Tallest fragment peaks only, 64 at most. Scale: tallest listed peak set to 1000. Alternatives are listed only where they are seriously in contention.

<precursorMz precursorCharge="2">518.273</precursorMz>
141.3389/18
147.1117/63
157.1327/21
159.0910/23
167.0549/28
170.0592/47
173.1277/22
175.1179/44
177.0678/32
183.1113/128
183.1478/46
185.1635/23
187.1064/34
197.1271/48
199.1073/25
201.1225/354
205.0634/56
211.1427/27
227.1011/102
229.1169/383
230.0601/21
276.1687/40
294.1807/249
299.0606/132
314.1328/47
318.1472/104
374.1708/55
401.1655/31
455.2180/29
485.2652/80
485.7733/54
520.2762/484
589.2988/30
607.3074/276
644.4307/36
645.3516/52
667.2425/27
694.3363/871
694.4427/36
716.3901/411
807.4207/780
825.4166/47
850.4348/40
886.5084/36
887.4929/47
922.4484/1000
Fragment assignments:
| m/z | ion |
|---|---|
| 147.1117 | y1 |
| 294.1807 | y2 |
| 520.2762 | y4 |
| 607.3074 | y5 |
| 694.3363 | y6 |
| 807.4207 | y7 |
| 922.4484 | y8 |
| 229.1169 | b2 |
| 276.1687 | y2-H2O |
| 589.2988 | y5-H2O |
| 201.1225 | a2 |
| 199.1073 | internal PE-CO |
| 227.1011 | internal PE |
| 314.1328 | internal SPE |
| 374.1708 | internal PEF |
| 401.1655 | internal SSPE |
Peptide matches:
  IDISSPEFK (firm)
PTMs: none; Formula: C47H74N10O16; Bonds covered: 7 of 8; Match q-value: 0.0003; From protein: Neuroblast differentiation-associated protein AHNAK (AHNAK, Q09666); Measured neutral mass: 1034.531 Da; Cleavage: one end was not made by the enzyme

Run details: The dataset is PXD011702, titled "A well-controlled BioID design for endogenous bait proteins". Sample source (organism): Homo sapiens. Digestion: trypsin. Note that the instrument was Q Exactive. The software merged each recognised isotope cluster into one peak at charge 1.